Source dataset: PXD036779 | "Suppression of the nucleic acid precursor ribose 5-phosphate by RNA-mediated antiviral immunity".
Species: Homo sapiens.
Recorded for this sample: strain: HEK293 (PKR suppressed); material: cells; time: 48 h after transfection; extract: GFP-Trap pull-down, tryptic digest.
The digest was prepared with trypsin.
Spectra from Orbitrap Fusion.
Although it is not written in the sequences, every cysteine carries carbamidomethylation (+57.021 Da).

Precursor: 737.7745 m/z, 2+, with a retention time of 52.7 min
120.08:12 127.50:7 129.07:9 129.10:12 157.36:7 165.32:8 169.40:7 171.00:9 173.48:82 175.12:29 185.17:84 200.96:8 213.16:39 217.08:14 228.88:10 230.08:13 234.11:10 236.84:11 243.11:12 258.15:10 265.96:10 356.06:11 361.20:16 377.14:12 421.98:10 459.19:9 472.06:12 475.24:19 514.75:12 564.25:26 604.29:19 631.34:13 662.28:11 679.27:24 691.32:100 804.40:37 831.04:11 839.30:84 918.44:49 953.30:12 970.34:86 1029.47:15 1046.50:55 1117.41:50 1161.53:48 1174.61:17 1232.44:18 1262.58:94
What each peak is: y1 = 175.12, y4 = 564.25, y5 = 679.27, y6 = 839.30, y7 = 970.34, y8 = 1117.41, y9 = 1232.44, b2 = 129.07, b3 = 243.11, internal NDF = 377.14, F immonium = 120.08
Putative IDs:
- GANDFMCDEMER (near certain)
Modified residues: only the fixed ones
Chemical formula: C57H87N17O23S3
Calculated mass: 1473.5323 Da
Share of listed intensity explained: 28%
Bonds covered: 8 of 11
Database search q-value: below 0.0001
Protein: T-complex protein 1 subunit alpha (TCP1, P17987)
Position in protein: 379-390
Organism: Homo sapiens